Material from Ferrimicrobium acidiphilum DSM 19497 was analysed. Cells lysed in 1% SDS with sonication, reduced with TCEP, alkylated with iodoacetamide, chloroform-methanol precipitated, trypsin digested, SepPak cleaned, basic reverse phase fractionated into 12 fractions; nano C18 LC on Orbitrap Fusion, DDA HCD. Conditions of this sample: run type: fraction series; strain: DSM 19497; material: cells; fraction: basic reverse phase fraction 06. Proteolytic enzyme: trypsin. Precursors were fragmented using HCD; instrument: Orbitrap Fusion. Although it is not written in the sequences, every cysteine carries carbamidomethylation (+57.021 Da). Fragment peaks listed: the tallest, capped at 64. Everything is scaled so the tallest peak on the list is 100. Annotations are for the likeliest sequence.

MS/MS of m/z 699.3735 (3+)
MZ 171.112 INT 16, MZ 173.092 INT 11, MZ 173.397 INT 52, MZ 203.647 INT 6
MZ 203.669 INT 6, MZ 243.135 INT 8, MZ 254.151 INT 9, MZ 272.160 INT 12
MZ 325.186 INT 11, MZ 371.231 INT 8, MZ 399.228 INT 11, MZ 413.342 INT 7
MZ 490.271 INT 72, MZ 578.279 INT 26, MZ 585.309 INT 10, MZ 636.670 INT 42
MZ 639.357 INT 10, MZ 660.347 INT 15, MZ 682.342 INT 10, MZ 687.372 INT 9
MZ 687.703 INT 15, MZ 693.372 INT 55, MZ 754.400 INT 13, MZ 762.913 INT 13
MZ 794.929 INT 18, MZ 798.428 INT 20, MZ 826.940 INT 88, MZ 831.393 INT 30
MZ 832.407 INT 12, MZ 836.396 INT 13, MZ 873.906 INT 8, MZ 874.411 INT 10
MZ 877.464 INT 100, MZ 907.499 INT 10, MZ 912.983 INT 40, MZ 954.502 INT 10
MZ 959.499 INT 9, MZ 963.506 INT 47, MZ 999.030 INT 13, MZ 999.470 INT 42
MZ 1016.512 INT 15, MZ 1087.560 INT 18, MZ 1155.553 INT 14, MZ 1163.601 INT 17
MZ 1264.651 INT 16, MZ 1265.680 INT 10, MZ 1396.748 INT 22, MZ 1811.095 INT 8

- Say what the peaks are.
  490.271 -> y4; 831.393 -> y7 +PED; 1016.512 -> y9 +GK; 1396.748 -> y13; 762.913 -> y14^2 +Q; 798.428 -> y15^2 +A; 826.940 -> y16^2 +G; 877.464 -> y17^2 +T; 912.983 -> y18^2 +A; 963.506 -> y19^2 +T; 999.030 -> y20^2 +A; 171.112 -> b2 +VA; 272.160 -> b3 +T; 754.400 -> y14-17^2; 954.502 -> y19-18^2; 254.151 -> b3-18; 325.186 -> b4-18; 794.929 -> b17-18^2; 693.372 -> p-18^3; 173.092 -> int. AT

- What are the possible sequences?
  VATATGAQPIVAGKPEDPM[Oxidation]VK
Reliability: 0.95

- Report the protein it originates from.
  Putative hydrolase YutF (yutF, A0A0D8FXI2), residues 168 to 188.